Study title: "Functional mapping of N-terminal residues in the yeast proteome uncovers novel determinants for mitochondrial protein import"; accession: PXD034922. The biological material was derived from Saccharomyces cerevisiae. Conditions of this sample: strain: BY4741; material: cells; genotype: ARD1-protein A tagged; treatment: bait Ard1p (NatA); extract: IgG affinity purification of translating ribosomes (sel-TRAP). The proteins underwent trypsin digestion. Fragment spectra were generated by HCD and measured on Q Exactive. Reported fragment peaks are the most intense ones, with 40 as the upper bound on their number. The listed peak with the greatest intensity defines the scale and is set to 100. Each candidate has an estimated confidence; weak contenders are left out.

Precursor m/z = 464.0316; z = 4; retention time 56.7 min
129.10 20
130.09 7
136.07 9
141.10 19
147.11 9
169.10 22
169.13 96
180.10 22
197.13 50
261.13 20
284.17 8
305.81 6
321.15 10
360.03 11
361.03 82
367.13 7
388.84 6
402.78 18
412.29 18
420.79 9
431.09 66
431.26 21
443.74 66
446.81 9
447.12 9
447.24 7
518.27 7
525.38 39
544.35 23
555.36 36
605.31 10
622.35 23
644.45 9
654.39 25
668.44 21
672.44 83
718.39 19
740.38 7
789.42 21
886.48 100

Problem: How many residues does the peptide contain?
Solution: 17 residues in total.

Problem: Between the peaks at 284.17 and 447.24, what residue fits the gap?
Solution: gap=163.07; residue=tyrosine (Y); residue mass=163.06

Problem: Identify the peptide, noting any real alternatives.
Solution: KALVLFVPVPALSAYHK (confidence 99%)

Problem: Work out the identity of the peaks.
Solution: y8 = 886.48 | b6 = 672.44 | y8^2 = 443.74 | b5 = 525.38 | y7 = 789.42 | y1-H2O = 129.10 | y6 = 718.39 | b4 = 412.29 | y5 = 605.31 | y1 = 147.11 | Y immonium = 136.07 | a6 = 644.45 | y2 = 284.17 | y3 = 447.24 | y1-NH3 = 130.09 | y4 = 518.27

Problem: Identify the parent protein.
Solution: Small ribosomal subunit protein eS7B (RPS7B, P48164), residues 56 to 72.

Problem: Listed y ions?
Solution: y1, y2, y3, y4, y5, y6, y7 and y8.